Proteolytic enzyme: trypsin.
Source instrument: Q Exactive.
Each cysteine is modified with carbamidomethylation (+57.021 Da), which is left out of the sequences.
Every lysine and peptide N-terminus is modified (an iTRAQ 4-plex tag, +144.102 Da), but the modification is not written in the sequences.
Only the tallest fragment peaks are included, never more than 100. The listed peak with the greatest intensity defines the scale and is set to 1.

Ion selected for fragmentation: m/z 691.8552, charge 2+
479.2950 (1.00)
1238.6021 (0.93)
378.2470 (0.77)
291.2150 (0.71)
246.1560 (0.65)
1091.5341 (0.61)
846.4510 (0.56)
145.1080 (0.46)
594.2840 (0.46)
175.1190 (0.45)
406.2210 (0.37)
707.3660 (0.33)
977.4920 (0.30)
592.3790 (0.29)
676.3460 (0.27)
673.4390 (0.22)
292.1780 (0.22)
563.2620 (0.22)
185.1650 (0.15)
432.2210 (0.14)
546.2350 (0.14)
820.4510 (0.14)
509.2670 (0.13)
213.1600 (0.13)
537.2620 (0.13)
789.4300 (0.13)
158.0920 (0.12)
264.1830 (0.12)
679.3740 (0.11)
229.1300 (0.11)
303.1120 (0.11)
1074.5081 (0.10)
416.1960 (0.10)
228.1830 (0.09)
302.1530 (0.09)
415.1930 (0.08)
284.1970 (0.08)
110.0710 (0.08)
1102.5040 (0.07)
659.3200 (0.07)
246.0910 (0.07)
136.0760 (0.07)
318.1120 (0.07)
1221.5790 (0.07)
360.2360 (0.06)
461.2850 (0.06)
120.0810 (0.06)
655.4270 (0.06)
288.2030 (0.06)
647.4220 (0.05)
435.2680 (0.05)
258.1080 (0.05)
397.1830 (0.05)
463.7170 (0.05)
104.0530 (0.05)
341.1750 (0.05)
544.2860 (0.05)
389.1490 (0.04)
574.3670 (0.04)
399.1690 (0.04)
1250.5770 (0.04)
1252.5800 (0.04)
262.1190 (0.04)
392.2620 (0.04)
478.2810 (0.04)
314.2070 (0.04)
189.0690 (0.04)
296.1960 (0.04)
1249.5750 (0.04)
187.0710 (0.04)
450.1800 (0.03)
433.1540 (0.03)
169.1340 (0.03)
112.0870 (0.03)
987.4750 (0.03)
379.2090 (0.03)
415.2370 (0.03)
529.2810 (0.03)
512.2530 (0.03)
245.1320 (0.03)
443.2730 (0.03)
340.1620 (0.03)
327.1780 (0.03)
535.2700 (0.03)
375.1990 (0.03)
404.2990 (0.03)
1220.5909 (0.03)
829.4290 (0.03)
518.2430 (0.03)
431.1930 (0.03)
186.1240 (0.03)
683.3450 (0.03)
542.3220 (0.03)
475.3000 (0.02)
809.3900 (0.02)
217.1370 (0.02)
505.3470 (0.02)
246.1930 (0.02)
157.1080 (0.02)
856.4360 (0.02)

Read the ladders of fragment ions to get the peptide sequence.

The precursor at m/z 691.8552, charge 2+, has a neutral mass of 1381.696 Da.

y-ion ladder, read starting at the C-terminus, from H2O plus a proton (19.018):
y1 175.1190: +156.1012 = R
y2 246.1560: +71.0370 = A
y3 375.1990: +129.0430 = E
y4 432.2210: +57.0220 = G
y5 563.2620: +131.0410 = M
y6 676.3460: +113.0840 = L/I
y7 789.4300: +113.0840 = L/I
y8 846.4510: +57.0210 = G
y9 977.4920: +131.0410 = M
y10 1091.5341: +114.0421 = N
Intact peptide (MH+) less the final y ion: 291.17 = F with the terminal +144.10

b ladder (N-terminus first), start = proton (1.007):
b1 292.1780: +291.1707 = F with the terminal +144.10
b2 406.2210: +114.0430 = N
b3 537.2620: +131.0410 = M
b4 594.2840: +57.0220 = G
b5 707.3660: +113.0820 = L/I
b6 820.4510: +113.0850 = L/I

FNMGLLMGEAR matches; calculated mass 1381.697 Da. The mass differences alone cannot distinguish L from I.

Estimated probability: 99%
Peak assignments: y2 = 246.1560, y10 = 1091.5341, y8 = 846.4510, whole tag = 145.1080, b4 = 594.2840, y1 = 175.1190, b2 = 406.2210, b5 = 707.3660, y9 = 977.4920, y6 = 676.3460, b1 = 292.1780, y5 = 563.2620, y4 = 432.2210, y5-17 = 546.2350, b6 = 820.4510, a3 = 509.2670, b3 = 537.2620, y7 = 789.4300, y1-17 = 158.0920, a1 = 264.1830, a5 = 679.3740, y2-17 = 229.1300, int(NMG) = 303.1120, y10-17 = 1074.5081, int(NMGL) = 416.1960, int(MGL) = 302.1530, y4-17 = 415.1930, int(GLL) = 284.1970, y6-17 = 659.3200, int(NM) = 246.0910, int(MGE) = 318.1120, imm. F = 120.0810, int(GEA) = 258.1080, imm. M = 104.0530, int(MGEA) = 389.1490, int(MG) = 189.0690, int(GE) = 187.0710, imm. R-17 = 112.0870, int(MGLL) = 415.2370, int(LM) = 245.1320, y3 = 375.1990, y8-17 = 829.4290, int(LMGE) = 431.1930, precursor-17(2+) = 683.3450, int(LM-28) = 217.1370, y1-18 = 157.1080